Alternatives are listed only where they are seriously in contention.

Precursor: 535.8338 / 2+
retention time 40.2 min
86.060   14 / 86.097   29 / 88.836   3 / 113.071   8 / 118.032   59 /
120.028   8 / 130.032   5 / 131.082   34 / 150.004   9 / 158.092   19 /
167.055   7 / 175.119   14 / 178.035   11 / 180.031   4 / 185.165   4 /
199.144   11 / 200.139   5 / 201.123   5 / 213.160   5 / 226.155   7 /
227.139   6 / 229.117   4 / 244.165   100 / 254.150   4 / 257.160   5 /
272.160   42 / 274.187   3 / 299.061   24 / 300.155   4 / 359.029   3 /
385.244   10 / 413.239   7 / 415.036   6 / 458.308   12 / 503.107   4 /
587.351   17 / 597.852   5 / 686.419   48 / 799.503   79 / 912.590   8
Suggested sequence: [+57.0215]-TLIVEAIVR - 80%; another sequence or form - 20%
Neutral mass: 1069.653 Da
Peak labels: immonium L/I = 86.097, a1 = 131.082, y1-NH3 = 158.092, y1 = 175.119, internal IV-CO = 185.165, internal VE-CO = 201.123, internal IV = 213.160, internal VE = 229.117, a2 = 244.165, b2-H2O = 254.150, y2-NH3 = 257.160, b2 = 272.160, y2 = 274.187, internal VEA = 300.155, b3 = 385.244, internal IVEA = 413.239, y4 = 458.308, y5 = 587.351, y6 = 686.419, y7 = 799.503, y8 = 912.590

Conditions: The sample: method: data-dependent acquisition. Proteins were subjected to digestion with trypsin. The data were collected using HCD fragmentation.